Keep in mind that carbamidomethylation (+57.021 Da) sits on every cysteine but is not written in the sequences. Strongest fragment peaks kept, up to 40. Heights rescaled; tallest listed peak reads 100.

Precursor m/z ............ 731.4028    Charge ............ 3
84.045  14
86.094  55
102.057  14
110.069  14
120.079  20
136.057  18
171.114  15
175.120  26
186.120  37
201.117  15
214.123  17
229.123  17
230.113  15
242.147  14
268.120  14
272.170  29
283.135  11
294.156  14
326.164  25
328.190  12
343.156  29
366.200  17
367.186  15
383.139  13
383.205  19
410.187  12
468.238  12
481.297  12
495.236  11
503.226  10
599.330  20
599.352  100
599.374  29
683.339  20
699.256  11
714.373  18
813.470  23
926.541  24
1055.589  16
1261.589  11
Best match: VAAAQGVELGAGIEIVDPEVVR
Estimated confidence: 90%
Other contenders: none close
PTMs: none; Share of listed intensity explained: 37%; Bond coverage: 7 of 21; Neutral mass: 2191.187 Da
Labelled peaks: 84.05 (E-H2O immonium), 86.09 (L/I immonium), 102.06 (E immonium), 171.11 (b2), 175.12 (y1), 242.15 (b3), 328.19 (int IVD), 599.35 (y5), 714.37 (y6), 926.54 (y8), 1055.59 (y9)

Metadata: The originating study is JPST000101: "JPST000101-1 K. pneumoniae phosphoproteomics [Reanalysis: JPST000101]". The analysed material came from Klebsiella pneumoniae. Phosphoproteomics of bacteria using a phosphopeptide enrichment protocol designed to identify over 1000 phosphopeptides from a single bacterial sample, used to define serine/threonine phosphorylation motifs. Sample details: extract: phosphopeptide enrichment. Digestion: trypsin. Mass spectrometer used: TripleTOF 5600.